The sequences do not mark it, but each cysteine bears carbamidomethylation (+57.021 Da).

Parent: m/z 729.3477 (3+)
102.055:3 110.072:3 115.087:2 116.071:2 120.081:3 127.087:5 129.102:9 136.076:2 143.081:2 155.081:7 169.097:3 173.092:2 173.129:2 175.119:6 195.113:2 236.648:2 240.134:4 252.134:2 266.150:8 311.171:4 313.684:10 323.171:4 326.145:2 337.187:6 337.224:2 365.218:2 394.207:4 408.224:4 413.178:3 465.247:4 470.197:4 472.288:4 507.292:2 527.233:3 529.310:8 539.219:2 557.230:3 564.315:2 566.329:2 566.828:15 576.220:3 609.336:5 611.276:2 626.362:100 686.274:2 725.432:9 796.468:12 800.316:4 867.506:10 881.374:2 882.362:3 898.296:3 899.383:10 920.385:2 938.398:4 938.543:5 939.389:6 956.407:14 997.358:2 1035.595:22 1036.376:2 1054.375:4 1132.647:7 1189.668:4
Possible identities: unassigned

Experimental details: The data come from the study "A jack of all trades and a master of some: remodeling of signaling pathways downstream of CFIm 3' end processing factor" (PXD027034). The sample under study is from Homo sapiens. Sample details: material: cultured cells (cell line). Instrument for these spectra: Q Exactive HF.